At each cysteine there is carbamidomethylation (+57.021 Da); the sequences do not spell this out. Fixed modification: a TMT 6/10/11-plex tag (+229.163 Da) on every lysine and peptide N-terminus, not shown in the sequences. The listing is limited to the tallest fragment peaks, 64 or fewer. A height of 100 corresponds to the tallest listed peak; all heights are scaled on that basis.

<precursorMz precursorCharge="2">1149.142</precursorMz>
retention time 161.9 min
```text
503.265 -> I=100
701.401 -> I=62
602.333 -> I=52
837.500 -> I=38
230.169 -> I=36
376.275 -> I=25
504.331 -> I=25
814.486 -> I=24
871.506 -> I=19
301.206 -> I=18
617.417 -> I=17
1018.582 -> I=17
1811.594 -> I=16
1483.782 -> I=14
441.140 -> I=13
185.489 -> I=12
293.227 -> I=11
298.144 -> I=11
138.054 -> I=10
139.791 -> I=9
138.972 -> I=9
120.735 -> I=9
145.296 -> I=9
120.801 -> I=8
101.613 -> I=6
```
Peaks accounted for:
376.275  y1+ +K
504.331  y2+ +Q
617.417  y3+ +L
837.500  y5+ +GY
1483.782  y11+
301.206  b1+ +A
503.265  b3+ +SD
602.333  b4+ +V
701.401  b5+ +V
814.486  b6+ +L
871.506  b7+ +G
1018.582  b8+ +F
230.169  whole tag
Best hit: ASDVVLGFAELEGYLQK 99%
Mods: only the fixed ones; Molecular formula: C100[13C]8H171N21[15N]2O31; Intensity explained: 78%; Cleavages seen: 11 of 16; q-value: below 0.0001; Source protein: Aldose 1-epimerase (GALM, A0ABI7YSR3); Protein positions: 52-68; Protein's organism: Felis catus; Measured neutral mass: 2296.269 Da

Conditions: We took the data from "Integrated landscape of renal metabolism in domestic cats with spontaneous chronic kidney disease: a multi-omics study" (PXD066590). Species: Felis catus. Recorded for this sample: material: kidney cortex. Cleavage enzyme: trypsin. Recorded on Orbitrap Fusion Lumos.